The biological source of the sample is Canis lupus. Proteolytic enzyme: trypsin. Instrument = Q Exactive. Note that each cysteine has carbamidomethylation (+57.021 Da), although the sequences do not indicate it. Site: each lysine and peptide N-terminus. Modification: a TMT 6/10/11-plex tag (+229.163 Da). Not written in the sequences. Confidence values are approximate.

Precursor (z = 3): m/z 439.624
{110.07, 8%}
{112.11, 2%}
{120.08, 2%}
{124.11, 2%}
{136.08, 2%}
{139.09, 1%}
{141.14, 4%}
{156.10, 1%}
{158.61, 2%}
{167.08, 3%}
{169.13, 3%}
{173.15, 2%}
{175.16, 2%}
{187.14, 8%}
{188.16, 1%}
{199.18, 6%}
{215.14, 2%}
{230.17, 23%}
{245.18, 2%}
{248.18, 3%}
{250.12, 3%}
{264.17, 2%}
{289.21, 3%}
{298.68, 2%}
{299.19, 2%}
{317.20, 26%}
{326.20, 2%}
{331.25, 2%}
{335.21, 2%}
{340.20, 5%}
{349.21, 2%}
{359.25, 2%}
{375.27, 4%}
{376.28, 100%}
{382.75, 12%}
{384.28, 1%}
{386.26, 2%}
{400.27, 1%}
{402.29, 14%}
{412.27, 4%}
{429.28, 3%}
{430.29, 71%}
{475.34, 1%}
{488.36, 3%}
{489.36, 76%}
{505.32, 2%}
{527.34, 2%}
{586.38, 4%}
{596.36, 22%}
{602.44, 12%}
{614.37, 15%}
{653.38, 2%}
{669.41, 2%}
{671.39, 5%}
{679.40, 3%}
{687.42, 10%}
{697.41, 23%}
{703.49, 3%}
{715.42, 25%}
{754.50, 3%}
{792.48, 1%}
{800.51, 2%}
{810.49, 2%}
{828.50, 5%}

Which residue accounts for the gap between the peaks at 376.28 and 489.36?
A gap of 113.08 fits leucine or isoleucine (L/I), residue mass 113.08.

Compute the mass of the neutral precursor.
1315.850 Da, found by subtracting 1.00728 from the m/z and multiplying the difference by 3.

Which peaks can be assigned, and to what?
| m/z | ion |
|---|---|
| 376.28 | y1 +K |
| 489.36 | y2 +I |
| 245.18 | y2++ |
| 602.44 | y3 +L |
| 703.49 | y4 +T |
| 317.20 | b1 +S |
| 430.29 | b2 +L |
| 527.34 | b3 +P |
| 614.37 | b4 +S |
| 715.42 | b5 +T |
| 828.50 | b6 +L |
| 359.25 | y1-NH3 |
| 412.27 | b2-H2O |
| 596.36 | b4-H2O |
| 697.41 | b5-H2O |
| 810.49 | b6-H2O |
| 289.21 | a1 |
| 402.29 | a2 |
| 586.38 | a4 |
| 687.42 | a5 |
| 800.51 | a6 |
| 187.14 | internal TL-CO |
| 215.14 | internal TL |
| 230.17 | cleaved tag |

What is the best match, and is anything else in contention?
SLPSTLIK - high, 99%

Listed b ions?
b1, b2, b3, b4, b5 and b6.

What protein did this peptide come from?
Ig-like domain-containing protein (A0A8I3NNP1), residues 206 to 213; it is shared, with other genes numbering 1.

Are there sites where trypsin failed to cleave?
No missed cleavages.

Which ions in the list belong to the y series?
y1, y2, y3 and y4.